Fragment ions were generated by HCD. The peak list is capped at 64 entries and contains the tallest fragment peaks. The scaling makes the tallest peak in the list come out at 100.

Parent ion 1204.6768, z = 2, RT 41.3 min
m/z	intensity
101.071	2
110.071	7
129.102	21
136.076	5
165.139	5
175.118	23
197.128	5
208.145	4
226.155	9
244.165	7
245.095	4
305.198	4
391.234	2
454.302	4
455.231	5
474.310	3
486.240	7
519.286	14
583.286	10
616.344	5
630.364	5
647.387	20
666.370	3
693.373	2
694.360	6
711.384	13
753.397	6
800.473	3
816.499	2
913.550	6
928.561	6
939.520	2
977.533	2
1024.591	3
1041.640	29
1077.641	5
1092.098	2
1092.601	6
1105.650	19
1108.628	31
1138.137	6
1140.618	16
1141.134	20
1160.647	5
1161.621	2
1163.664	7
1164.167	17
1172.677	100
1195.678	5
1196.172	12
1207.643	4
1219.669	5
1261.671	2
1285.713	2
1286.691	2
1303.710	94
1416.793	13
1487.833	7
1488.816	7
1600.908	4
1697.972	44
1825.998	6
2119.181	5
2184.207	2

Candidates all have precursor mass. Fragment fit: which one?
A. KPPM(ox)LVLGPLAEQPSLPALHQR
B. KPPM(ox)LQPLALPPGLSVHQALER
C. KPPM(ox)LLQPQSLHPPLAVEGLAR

Answer: B
b and y ions matched in the spectrum: 6 for A, 14 for B and 6 for C.

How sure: near certain, 99%
Assignments: 175.118: y(1) | 616.344: y(5) | 753.397: y(6) | 1303.710: y(12) | 1416.793: y(13) | 1487.833: y(14) | 1600.908: y(15) | 1697.972: y(16) | 1825.998: y(17) | 1092.098: y(20)(2+) | 1140.618: y(21)(2+) | 226.155: b(2) | 711.384: b(6) | 1105.650: b(10) | 1285.713: y(12)-18 | 1286.691: y(12)-17 | 208.145: b(2)-18 | 305.198: b(3)-18 | 647.387: b(6)-64 | 693.373: b(6)-18 | 694.360: b(6)-17 | 928.561: b(9)-64 | 1041.640: b(10)-64 | 1108.628: b(21)-18(2+) | 1077.641: a(10) | 1172.677: prec-64(2+) | 1195.678: prec-18(2+) | 1196.172: prec-17(2+) | 245.095: internal PM(ox) | 455.231: internal PPM(ox)L | 486.240: internal PM(ox)LQ | 583.286: internal PPM(ox)LQ | 101.071: Q immonium | 110.071: H immonium